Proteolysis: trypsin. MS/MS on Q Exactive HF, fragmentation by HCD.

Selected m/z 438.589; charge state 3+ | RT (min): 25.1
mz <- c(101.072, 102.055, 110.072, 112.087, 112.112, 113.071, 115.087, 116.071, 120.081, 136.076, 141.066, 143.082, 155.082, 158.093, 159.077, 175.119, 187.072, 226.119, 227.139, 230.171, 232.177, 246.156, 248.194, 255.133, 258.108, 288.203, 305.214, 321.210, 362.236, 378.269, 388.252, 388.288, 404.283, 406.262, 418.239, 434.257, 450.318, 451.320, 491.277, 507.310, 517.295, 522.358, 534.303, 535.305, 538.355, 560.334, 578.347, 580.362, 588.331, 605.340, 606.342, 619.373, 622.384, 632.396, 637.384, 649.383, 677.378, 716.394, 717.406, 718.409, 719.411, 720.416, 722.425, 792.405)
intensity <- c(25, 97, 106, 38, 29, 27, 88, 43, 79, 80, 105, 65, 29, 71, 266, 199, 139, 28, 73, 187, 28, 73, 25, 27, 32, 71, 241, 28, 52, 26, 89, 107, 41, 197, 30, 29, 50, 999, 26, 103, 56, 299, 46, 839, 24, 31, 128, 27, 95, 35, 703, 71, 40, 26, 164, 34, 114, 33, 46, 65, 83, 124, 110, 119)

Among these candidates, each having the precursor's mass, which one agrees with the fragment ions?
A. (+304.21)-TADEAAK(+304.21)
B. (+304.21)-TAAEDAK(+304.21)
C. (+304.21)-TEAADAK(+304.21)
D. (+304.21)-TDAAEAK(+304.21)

Answer: C
Compare the matched b and y ions: 5 for A, 6 for B, 8 for C and 5 for D.

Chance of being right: 99%
Ions assigned: 102.055 (imm. E); 115.087 (int AA-CO); 143.082 (int AA); 159.077 (int AD-CO); 187.072 (int AD); 258.108 (int AAD); 305.214 (whole tag); 378.269 (a1); 406.262 (b1); 451.320 (y1); 507.310 (a2); 517.295 (b2-H2O); 522.358 (y2); 535.305 (b2); 578.347 (a3); 588.331 (b3-H2O); 606.342 (b3); 619.373 (y3-H2O); 637.384 (y3); 649.383 (a4); 677.378 (b4); 792.405 (b5)